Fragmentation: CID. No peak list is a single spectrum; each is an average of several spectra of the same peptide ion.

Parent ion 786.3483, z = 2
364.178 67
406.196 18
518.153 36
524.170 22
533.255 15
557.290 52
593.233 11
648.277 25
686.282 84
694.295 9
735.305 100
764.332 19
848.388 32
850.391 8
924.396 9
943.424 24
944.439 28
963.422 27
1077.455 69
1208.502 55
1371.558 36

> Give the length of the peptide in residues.
It has 14 residues.

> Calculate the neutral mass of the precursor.
Applying (m/z − 1.00728) × 2 yields 1570.682 Da.

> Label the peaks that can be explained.
y5 at 533.26 | y6 +D at 648.28 | y7 +S at 735.31 | y8 +I at 848.39 | y9 +D at 963.42 | y10 +N at 1077.46 | y11 +M at 1208.50 | y12 +Y at 1371.56 | y12^2 at 686.28 | b3 +SLY at 364.18 | b8 at 924.40 | internal YMND at 524.17

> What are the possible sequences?
SLYMNDISDEGAEK
Match probability: 0.99

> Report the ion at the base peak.
m/z 735.305 represents y7, namely the last 7 residues (SDEGAEK), charge 1+.

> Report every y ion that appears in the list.
y5, y6, y7, y8, y9, y10, y11 and y12.

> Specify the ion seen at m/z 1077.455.
The identity of the m/z 1077.455 peak is y10: the last 10 residues (NDISDEGAEK), charge 1+.